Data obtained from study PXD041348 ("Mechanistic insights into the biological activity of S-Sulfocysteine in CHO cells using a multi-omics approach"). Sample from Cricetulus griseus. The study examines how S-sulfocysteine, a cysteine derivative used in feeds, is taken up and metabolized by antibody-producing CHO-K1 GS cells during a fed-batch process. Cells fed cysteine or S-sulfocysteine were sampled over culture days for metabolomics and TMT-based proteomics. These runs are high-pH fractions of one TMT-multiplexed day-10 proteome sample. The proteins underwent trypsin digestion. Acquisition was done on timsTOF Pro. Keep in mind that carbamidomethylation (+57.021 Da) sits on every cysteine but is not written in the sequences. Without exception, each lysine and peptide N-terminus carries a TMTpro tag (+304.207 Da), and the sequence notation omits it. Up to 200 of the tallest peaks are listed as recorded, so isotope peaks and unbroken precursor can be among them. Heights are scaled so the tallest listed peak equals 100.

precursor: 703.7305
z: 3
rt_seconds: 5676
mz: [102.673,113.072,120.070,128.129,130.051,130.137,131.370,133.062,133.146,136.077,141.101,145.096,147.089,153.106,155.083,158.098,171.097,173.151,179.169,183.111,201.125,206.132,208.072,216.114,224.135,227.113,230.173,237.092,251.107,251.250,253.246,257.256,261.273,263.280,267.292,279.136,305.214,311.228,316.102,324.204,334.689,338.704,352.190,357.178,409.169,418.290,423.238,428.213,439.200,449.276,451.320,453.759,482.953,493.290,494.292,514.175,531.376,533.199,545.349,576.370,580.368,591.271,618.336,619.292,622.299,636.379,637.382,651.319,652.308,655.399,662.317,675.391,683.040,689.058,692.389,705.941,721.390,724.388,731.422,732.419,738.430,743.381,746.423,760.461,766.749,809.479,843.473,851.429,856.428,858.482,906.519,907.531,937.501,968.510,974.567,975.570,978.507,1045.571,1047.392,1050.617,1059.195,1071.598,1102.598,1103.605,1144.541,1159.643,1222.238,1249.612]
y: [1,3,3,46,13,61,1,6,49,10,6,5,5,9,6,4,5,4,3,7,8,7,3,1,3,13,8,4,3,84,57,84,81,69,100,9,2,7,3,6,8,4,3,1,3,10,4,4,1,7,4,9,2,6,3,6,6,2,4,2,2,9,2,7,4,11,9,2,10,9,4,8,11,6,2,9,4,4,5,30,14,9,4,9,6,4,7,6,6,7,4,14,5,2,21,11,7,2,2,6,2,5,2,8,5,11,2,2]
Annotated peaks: 128.129 is reporter, 130.137 is reporter, 133.146 is reporter, 305.214 is tag ion, 418.290 is b1, 451.320 is y1, 453.759 is y6^2, 580.368 is y2, 675.391 is b3, 721.390 is y4-NH3, 732.419 is b4, 738.430 is y4, 809.479 is y5, 906.519 is y6, 974.567 is b6, 975.570 is b6 M+1, 1045.571 is b7, 1102.598 is b8
Candidates, best first:
- LQEGLEAGTPATGEK (confidence 90%)
Modified residues: only the fixed ones
Calculated monoisotopic mass: 2108.1610 Da
Protein's organism: Cricetulus griseus
Residues whose order the peaks leave open: Q2-E3, L5-E6, T12-G13